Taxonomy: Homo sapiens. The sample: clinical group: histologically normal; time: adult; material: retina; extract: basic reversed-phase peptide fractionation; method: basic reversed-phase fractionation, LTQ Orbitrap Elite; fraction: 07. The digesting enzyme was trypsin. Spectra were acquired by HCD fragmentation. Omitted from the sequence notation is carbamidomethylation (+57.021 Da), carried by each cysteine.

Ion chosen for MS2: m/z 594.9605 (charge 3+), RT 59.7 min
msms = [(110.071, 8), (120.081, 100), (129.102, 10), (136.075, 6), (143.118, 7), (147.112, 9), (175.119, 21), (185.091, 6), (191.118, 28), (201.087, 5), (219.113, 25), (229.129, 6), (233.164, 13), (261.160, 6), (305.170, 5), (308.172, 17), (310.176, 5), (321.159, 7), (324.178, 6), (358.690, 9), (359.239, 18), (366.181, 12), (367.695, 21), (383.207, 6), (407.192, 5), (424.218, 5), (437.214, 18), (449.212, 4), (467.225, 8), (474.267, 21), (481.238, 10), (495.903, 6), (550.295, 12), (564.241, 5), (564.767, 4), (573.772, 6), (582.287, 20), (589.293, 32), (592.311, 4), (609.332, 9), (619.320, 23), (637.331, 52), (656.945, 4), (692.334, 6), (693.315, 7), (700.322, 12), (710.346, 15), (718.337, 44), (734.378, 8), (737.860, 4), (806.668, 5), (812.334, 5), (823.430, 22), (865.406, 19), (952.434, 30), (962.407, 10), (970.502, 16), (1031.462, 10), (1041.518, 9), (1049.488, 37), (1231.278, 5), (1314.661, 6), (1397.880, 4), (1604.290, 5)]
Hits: {"GLHELSPPSFEDDLAR": "99%"}
Mods: none
Calculated monoisotopic mass: 1781.8584 Da
Precursor mass error: +0.7 ppm
Matched intensity: 65%
Cleavages seen: 12 of 15
From protein: Transmembrane protein 221 (TMEM221, A6NGB7)
Protein positions: 182-197
Precursor neutral mass: 1781.860 Da
Fragment matches: y1 = 175.119; y3 = 359.239; y4 = 474.267; y5 = 589.293; y6 = 718.337; y7 = 865.406; y8 = 952.434; y9 = 1049.488; y10^2 = 573.772; b3 = 308.172; b4 = 437.214; b4^2 = 219.113; b5 = 550.295; b6 = 637.331; b7 = 734.378; b7^2 = 367.695; y2-NH3 = 229.129; y6-H2O = 700.322; y10-H2O^2 = 564.767; b6-H2O = 619.320; b7-H2O^2 = 358.690; a2 = 143.118; a6 = 609.332; SP internal = 185.091; HELS internal = 467.225; immonium H = 110.071; immonium F = 120.081